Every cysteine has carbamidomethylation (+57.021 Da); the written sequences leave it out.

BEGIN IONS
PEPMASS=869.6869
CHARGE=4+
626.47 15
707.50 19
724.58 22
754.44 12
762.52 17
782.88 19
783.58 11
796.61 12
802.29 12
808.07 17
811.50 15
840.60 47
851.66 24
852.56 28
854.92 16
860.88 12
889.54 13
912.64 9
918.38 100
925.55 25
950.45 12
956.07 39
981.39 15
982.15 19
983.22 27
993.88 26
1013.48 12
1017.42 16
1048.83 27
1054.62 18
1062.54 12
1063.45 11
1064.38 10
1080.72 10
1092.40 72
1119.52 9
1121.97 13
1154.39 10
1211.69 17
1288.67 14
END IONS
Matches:
  GAANLALISEDPDLMDGIDSQK[Label:13C(6)15N(2)]LQAFQQQNAR[Label:13C(6)15N(4)] (strong, 90%)
Precursor mass error: +0.5 ppm; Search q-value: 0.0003; Protein match: Aminopeptidase PepS (pepS, A0A0H3K9D2); Species: Staphylococcus aureus
Peak assignments: 626.47 y5; 754.44 y6 +Q; 840.60 y14 2+; 925.55 y16 2+ +GI; 983.22 y17 2+ +D; 1048.83 y18 2+ +M; 808.07 y21 3+ +PDL; 918.38 y24 3+ +SED; 956.07 y25 3+ +I; 724.58 b8; 811.50 b9 +S; 707.50 b8-NH3

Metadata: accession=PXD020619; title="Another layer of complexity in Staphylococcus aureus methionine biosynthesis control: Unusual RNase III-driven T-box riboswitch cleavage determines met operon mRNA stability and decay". Sample from Staphylococcus aureus subsp. aureus str. Newman. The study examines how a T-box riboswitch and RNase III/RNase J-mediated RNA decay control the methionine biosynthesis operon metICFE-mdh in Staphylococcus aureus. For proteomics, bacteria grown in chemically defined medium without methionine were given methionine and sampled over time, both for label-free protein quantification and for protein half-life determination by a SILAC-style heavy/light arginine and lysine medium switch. Sample conditions: strain: Newman; material: cells; medium: chemically defined medium without methionine; treatment: methionine addition after methionine deprivation; dose: 10 mM methionine. Proteins were subjected to digestion with trypsin. Fragment masses are of low resolution, good to about 0.5 m/z.